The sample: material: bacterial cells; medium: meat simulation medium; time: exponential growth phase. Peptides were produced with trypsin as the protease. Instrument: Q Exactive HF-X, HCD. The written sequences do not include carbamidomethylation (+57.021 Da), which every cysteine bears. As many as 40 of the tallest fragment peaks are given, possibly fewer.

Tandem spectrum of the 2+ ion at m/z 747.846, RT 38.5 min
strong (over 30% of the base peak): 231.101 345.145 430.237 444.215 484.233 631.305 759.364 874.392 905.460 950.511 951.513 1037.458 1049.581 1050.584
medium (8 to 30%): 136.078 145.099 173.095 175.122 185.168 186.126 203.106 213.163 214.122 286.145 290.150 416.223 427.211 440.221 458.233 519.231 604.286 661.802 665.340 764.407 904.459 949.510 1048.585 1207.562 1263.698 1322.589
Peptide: ATDGLYDQFGHDR
Confidence: 99%
Lower-ranked matches: n/a
Modifications: none
Calculated monoisotopic mass: 1493.6535 Da
Matched intensity: 51%
Bond coverage: 11 of 12
Protein match: Alpha-ketoacid dehydrogenase subunit beta (CNY62_01965, A0A1D2K762)
Organism: Brochothrix thermosphacta
Precursor neutral mass: 1493.677 Da
Order taken from the database: A1-T2
Interpreted peaks:
- 136.078: Imm-Y
- 145.099: a(2)
- 173.095: b(2)
- 175.122: y(1)
- 286.145: internal DGL
- 290.150: y(2)
- 345.145: b(4)
- 427.211: y(3)
- 430.237: a(5)
- 440.221: b(5)-H2O
- 458.233: b(5)
- 484.233: y(4)
- 519.231: y(8)++
- 604.286: y(10)++
- 631.305: y(5)
- 661.802: y(11)++
- 759.364: y(6)
- 874.392: y(7)
- 1037.458: y(8)
- 1207.562: y(10)
- 1322.589: y(11)